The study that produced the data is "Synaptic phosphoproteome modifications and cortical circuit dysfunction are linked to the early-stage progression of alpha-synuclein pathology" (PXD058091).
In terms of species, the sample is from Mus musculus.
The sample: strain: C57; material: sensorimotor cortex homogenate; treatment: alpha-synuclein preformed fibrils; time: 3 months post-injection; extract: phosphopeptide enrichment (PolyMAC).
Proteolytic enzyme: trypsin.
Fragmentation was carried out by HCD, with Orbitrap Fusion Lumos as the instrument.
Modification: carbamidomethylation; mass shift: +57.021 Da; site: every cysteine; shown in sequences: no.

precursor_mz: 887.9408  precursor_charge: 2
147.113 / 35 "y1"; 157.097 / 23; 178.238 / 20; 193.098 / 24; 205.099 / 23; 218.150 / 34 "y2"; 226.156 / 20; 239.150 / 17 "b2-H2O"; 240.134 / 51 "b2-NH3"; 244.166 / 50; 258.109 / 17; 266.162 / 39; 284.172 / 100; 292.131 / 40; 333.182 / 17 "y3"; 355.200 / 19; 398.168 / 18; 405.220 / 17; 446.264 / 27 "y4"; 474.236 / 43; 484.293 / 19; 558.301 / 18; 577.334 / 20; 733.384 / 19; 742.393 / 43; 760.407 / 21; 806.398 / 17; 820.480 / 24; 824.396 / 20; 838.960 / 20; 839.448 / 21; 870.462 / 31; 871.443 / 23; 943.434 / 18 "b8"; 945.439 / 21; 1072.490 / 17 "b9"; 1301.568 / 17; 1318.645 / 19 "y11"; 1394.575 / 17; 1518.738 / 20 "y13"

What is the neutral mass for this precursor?
The m/z less the proton mass (1.00728), all multiplied by 2, is 1773.867 Da.

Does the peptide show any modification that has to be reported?
No, there is none to report.

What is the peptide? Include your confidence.
1. KQAELDEEEKEIDAK (99%)

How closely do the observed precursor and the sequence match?
m/z (calc) = 887.9389; error = +2.1 ppm.

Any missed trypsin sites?
The count is 2, after K1 and K10.